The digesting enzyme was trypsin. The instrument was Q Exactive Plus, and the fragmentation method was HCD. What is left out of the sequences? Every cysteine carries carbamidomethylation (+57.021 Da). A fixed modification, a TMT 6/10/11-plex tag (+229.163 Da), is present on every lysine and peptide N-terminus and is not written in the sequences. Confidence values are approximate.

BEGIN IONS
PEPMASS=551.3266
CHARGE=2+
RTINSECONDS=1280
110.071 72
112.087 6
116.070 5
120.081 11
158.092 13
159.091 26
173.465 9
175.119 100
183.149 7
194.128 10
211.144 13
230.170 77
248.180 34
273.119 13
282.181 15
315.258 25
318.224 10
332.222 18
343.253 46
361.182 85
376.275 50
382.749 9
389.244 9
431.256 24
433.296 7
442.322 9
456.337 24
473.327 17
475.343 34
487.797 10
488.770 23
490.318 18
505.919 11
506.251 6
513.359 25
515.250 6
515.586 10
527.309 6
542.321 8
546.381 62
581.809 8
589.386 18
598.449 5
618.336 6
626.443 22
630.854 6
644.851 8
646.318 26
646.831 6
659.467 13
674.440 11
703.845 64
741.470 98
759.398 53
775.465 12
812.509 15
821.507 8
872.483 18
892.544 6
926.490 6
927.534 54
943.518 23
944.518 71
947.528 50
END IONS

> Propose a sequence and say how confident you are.
IIGLDADR, probability 99%

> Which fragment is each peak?
immonium R-NH3 at 112.09 | y(1)-NH3 at 158.09 | y(1) at 175.12 | tag ion at 230.17 | y(2)-NH3 at 273.12 | a(1) at 315.26 | b(1) at 343.25 | y(3) at 361.18 | b(2) at 456.34 | b(3) at 513.36 | parent-H2O²⁺ at 542.32 | a(4) at 598.45 | b(4) at 626.44 | y(6) at 646.32 | b(5) at 741.47 | y(7) at 759.40 | b(6) at 812.51 | b(7) at 927.53

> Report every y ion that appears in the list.
y1, y3, y6 and y7.

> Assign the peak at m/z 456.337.
m/z 456.337 is due to b(2), that is, the first 2 residues (II), charge 1+.

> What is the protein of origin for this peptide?
WD40 repeat-containing protein (CTHT_0010010, G0S0H2, Chaetomium thermophilum), residues 331 to 338.

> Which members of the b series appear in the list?
b1, b2, b3, b4, b5, b6 and b7.